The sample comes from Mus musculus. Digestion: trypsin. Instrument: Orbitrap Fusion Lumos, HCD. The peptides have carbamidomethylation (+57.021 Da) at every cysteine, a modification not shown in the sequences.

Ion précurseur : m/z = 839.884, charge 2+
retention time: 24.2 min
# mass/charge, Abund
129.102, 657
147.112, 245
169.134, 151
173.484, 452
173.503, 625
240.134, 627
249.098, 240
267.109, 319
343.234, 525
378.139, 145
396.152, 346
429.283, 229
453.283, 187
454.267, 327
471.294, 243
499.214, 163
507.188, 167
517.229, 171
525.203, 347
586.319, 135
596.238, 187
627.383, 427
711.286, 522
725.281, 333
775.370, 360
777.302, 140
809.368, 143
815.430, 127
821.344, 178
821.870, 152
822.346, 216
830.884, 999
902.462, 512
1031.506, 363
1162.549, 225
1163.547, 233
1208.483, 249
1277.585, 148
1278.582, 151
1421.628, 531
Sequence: EKGSDMESTQDQPVK
Confidence: secure, 99%
Modifications: none; Molecular formula: C67H111N19O29S; Calculated monoisotopic mass: 1677.7516 Da; Bonds covered: 11 of 14; Species: Mus musculus; Neutral mass: 1677.753 Da
Ion assignments:
  147.112 y1
  343.234 y3
  471.294 y4
  586.319 y5
  815.430 y7
  902.462 y8
  1031.506 y9
  1162.549 y10
  1277.585 y11
  1421.628 y13
  775.370 y14++
  517.229 b5
  777.302 b7
  1208.483 b11
  129.102 y1-H2O
  453.283 y4-H2O
  454.267 y4-NH3
  240.134 b2-H2O
  499.214 b5-H2O
  596.238 b11-NH3++
  830.884 precursor-H2O++
  1163.547 y10 isotope
  1278.582 y11 isotope